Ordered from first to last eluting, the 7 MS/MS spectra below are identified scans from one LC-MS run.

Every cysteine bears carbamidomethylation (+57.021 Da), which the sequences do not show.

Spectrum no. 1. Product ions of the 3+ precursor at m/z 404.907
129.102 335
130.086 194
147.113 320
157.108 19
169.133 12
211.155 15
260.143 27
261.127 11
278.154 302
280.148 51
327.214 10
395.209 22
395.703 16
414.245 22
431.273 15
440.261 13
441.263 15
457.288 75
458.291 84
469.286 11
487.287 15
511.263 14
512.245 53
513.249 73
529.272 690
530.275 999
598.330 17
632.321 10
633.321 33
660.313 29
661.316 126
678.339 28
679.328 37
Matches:
#1 RQALEKPDKK	probable, 90%
PTMs: none | Intensity explained: 24% | Bond coverage: 4 of 9 | Protein: 2-succinylbenzoate--CoA ligase (menE, A0A857DJW6) | Residues: 6-15
Assigned peaks:
y(1)-H2O 129.102
y(1)-NH3 130.086
y(1) 147.113
b(4) 469.286
y(4) 487.287
b(5) 598.330

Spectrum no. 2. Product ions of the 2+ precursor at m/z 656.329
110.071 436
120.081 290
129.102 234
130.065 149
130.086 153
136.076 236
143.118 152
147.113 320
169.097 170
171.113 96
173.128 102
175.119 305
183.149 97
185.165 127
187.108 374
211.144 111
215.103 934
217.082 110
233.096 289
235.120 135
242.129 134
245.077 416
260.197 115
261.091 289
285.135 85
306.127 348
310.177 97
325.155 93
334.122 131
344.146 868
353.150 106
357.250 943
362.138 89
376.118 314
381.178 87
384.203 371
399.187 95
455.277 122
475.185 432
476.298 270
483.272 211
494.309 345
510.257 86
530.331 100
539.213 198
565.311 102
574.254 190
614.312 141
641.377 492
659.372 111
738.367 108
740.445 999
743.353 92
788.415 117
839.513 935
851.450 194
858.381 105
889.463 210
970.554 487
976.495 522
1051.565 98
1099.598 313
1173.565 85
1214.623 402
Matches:
#1 METVIEVAEYK	probable, 90%
PTMs: none | Intensity explained: 13% | Bond coverage: 7 of 10 | Protein: Bifunctional chorismate mutase/prephenate dehydratase (pheA, A0A857DID0) | Residues: 31-41
Assigned peaks:
y(1)-H2O 129.102
y(1)-NH3 130.086
imm Y 136.076
y(1) 147.113
a(2) 233.096
b(2) 261.091
y(2) 310.177
b(3) 362.138
y(4) 510.257
y(6) 738.367
y(7) 851.450
y(9) 1051.565
Probably mixed in: M[+15.9949]WSTEEILER (2+, m/z 655.31): y(1) 175.119, b(2) 334.122, y(4) 530.331, y(5) 659.372, y(6) 788.415, y(7) 889.463, y(8) 976.495

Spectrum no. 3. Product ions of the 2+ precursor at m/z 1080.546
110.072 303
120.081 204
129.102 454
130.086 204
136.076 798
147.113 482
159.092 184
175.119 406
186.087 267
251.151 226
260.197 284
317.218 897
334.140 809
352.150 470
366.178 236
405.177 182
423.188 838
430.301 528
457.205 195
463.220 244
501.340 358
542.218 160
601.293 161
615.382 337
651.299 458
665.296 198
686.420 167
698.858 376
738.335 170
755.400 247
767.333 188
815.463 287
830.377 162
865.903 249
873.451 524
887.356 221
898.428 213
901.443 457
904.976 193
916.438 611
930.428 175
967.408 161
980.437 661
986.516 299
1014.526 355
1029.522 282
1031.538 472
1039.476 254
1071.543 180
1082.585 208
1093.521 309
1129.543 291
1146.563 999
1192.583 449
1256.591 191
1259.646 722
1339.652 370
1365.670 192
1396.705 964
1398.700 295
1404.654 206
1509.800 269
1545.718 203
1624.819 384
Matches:
#1 STYALDLHIDTDEANALGLK	confident, 99%
PTMs: none | Intensity explained: 70% | Bond coverage: 16 of 19 | Protein: Phosphate propanoyltransferase (pduL, A0A857DK33) | Residues: 163-182
Assigned peaks:
imm H 110.072
y(1)-H2O 129.102
y(1)-NH3 130.086
imm Y 136.076
y(1) 147.113
int. AN 186.087
int. LH 251.151
y(2) 260.197
y(3) 317.218
b(3)-H2O 334.140
b(3) 352.150
int. DLH 366.178
b(4)-H2O 405.177
b(4) 423.188
y(4) 430.301
int. YALD 463.220
y(5) 501.340
y(6) 615.382
b(6) 651.299
y(7) 686.420
y(13)²⁺ 698.858
y(14)²⁺ 755.400
y(8) 815.463
b(15)²⁺ 830.377
b(16)²⁺ 865.903
a(8) 873.451
b(8) 901.443
y(17)²⁺ 904.976
b(9) 1014.526
y(10) 1031.538
p-H2O²⁺ 1071.543
b(10) 1129.543
y(11) 1146.563
y(12) 1259.646
y(13) 1396.705
y(14) 1509.800
b(14) 1545.718
y(15) 1624.819

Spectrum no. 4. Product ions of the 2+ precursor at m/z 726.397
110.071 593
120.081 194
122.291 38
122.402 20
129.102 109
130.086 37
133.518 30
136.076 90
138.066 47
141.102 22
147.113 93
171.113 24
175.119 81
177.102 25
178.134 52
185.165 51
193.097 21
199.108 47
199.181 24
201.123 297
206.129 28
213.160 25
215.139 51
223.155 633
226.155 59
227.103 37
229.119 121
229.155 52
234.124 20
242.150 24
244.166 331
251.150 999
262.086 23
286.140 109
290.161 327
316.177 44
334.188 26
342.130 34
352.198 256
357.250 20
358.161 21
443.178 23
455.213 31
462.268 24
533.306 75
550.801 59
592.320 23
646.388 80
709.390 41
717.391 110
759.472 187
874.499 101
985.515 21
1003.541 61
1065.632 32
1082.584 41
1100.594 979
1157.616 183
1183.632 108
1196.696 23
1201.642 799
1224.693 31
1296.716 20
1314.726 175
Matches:
#1 HLTPEDIIASISR	confident, 99%
PTMs: none | Intensity explained: 73% | Bond coverage: 10 of 12 | Protein: DNA-directed RNA polymerase subunit beta (rpoB, A0A857DHC9) | Residues: 287-299
Assigned peaks:
imm H 110.071
int. TP-CO 171.113
y(1) 175.119
int. TP 199.108
int. SI 201.123
int. LT 215.139
a(2) 223.155
int. PE 227.103
int. DI 229.119
b(2) 251.150
b(3)-H2O 334.188
int. PED 342.130
b(3) 352.198
int. EDI 358.161
int. TPED 443.178
int. PEDI 455.213
y(4) 462.268
y(5) 533.306
y(10)²⁺ 550.801
y(11)-H2O²⁺ 592.320
y(6) 646.388
p-H2O²⁺ 717.391
y(7) 759.472
y(8) 874.499
y(9) 1003.541
y(10)-H2O 1082.584
y(10) 1100.594
y(11)-H2O 1183.632
y(11) 1201.642
y(12)-H2O 1296.716
y(12) 1314.726

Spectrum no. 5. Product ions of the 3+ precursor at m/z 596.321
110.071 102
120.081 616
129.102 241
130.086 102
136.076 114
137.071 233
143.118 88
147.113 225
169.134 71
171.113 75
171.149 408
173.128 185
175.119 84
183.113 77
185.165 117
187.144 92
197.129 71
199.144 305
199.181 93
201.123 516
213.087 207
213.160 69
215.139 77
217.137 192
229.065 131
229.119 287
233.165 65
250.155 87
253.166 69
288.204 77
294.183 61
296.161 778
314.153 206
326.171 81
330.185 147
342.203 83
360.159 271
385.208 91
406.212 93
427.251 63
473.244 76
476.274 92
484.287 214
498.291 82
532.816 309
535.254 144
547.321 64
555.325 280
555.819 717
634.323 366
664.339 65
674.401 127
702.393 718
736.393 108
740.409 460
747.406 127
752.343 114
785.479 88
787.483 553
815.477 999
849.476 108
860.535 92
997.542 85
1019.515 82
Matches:
#1 VVMLPDIGNTIVECVK	confident, 99%
PTMs: only the fixed ones | Intensity explained: 18% | Bond coverage: 8 of 15 | Protein: Protein-glutamate methylesterase/protein-glutamine glutaminase (cheB, A0A857DMB8) | Residues: 354-369
Assigned peaks:
y(1)-H2O 129.102
y(1)-NH3 130.086
y(1) 147.113
a(2) 171.149
b(2) 199.144
b(3) 330.185
y(3) 406.212
y(8)-NH3²⁺ 473.244
y(4) 535.254
y(5) 634.323
y(6) 747.406
y(9) 1019.515

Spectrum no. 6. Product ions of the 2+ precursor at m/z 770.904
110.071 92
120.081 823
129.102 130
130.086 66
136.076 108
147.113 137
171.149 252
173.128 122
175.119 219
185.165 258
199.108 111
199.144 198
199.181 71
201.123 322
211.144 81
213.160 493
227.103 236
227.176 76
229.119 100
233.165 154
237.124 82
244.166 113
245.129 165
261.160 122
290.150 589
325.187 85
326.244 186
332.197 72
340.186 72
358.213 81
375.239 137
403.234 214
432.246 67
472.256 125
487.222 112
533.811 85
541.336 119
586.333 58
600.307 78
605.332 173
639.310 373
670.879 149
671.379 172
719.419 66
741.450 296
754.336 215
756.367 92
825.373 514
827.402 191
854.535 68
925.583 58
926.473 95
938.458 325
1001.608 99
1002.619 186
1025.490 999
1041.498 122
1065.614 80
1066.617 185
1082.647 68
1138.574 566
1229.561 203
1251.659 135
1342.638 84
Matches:
#1 AAFLLSLADYTAER	confident, 99%
PTMs: none | Intensity explained: 51% | Bond coverage: 8 of 13 | Protein: Farnesyl diphosphate synthase (GQ588_06935, A0A857DHL0) | Residues: 273-286
Assigned peaks:
imm F 120.081
imm Y 136.076
int. LS-CO 173.128
y(1) 175.119
int. LL-CO 199.181
int. LS 201.123
int. LL 227.176
int. FL-CO 233.165
int. FL 261.160
b(3) 290.150
int. AFL 332.197
a(4) 375.239
b(4) 403.234
y(5) 639.310
y(6) 754.336
y(7) 825.373
y(8) 938.458
y(9) 1025.490
y(10) 1138.574
y(11) 1251.659

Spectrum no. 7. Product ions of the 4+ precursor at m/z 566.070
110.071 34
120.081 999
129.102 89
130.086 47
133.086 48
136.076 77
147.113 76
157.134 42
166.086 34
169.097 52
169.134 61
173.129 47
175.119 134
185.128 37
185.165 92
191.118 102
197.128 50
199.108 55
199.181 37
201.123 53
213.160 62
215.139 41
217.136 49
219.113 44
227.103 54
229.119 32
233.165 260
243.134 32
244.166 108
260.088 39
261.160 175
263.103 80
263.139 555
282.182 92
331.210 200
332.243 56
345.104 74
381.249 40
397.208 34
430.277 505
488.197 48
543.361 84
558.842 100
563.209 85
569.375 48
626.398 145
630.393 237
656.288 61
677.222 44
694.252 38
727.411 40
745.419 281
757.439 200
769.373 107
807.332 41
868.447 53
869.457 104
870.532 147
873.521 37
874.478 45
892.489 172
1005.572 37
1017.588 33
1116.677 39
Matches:
#1 VILESMVFPEPVIHIAIEPK	probable, 90%
PTMs: none | Intensity explained: 28% | Bond coverage: 5 of 19 | Protein: Elongation factor G (fusA, A0A857DG05) | Residues: 395-414
Assigned peaks:
imm H 110.071
imm F 120.081
y(1)-H2O 129.102
y(1)-NH3 130.086
y(1) 147.113
a(2) 185.165
b(2) 213.160
y(2) 244.166
y(10)²⁺ 558.842
y(13)²⁺ 745.419
y(10) 1116.677

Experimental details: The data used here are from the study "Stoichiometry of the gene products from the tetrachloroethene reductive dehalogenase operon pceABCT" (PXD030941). Organism of origin: Dehalobacter restrictus. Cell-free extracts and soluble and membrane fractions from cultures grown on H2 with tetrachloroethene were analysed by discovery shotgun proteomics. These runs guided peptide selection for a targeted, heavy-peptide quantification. The protease used was trypsin. Tandem mass spectra were obtained on Orbitrap Exploris 480 by means of HCD fragmentation.